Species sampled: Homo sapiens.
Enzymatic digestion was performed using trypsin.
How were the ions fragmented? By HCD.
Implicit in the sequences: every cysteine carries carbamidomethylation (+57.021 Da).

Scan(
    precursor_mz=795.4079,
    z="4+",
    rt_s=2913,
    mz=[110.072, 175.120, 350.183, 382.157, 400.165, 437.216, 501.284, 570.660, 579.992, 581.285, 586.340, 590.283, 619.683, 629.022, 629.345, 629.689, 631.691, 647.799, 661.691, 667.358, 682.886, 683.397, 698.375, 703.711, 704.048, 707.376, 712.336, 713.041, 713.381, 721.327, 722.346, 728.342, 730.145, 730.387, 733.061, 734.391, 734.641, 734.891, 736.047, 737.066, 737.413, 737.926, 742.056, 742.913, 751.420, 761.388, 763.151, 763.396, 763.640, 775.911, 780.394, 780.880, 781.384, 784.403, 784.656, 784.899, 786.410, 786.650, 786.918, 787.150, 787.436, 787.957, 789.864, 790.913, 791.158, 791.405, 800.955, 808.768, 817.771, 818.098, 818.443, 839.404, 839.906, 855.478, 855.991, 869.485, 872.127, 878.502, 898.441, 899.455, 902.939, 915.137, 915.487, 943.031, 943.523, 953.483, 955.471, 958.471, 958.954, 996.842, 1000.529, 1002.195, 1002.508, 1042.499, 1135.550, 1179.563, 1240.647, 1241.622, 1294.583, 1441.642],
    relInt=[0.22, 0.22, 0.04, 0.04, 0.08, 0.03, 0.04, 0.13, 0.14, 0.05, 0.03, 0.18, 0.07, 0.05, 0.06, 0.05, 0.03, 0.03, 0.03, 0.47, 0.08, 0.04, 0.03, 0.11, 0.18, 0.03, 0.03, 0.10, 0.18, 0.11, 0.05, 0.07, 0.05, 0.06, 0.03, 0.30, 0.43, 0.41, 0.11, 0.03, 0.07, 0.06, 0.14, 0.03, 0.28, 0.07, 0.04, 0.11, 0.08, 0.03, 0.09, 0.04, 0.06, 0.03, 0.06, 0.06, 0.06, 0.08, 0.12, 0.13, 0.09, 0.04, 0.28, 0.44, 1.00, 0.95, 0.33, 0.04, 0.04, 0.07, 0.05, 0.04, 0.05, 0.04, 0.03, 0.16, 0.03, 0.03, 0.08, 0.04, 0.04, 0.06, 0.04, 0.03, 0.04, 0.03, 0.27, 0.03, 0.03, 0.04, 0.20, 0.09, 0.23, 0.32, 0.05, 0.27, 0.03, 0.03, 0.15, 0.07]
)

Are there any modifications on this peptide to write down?
No, none.

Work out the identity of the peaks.
175.12 -> y1 +R; 437.22 -> y3 +FD; 728.34 -> y5 +YQ; 898.44 -> y7 +GL; 955.47 -> y8 +G; 1042.50 -> y9 +S; 1179.56 -> y10 +H; 590.28 -> y10(2+); 1294.58 -> y11 +D; 647.80 -> y11(2+); 1441.64 -> y12 +F; 721.33 -> y12(2+); 789.86 -> y13(2+) +H; 839.40 -> y14(2+) +V; 1135.55 -> y20(2+); 1240.65 -> y22(2+) +PL; 734.39 -> y26(4+); 763.15 -> y27(4+) +D; 350.18 -> b6(2+); 682.89 -> b13(2+); 751.42 -> b14(2+) +H; 501.28 -> b14(3+); 800.96 -> b15(2+) +V; 869.49 -> b16(2+) +H; 579.99 -> b16(3+); 943.03 -> b17(2+) +F; 629.02 -> b17(3+); 1000.53 -> b18(2+) +D; 667.36 -> b18(3+); 713.04 -> b19(3+) +H; 742.06 -> b20(3+) +S; 817.77 -> b23(3+) +GGL; 872.13 -> b24(3+) +Y; 581.29 -> y10-18(2+); 712.34 -> y12-18(2+); 742.91 -> b14-17(2+); 790.91 -> precursor-18(4+); 791.16 -> precursor-17(4+); 400.17 -> HFD internal; 110.07 -> Imm-H; 713.38 -> b19(3+) iso1; 734.64 -> y26(4+) iso1; 734.89 -> y26(4+) iso2; 763.40 -> y27(4+) iso1; 763.64 -> y27(4+) iso2; 791.41 -> precursor-17(4+) iso1; 839.91 -> y14(2+) iso1

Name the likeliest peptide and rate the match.
* EDAARRPLLAVATHVHFDHSGGLYQFDR [99%]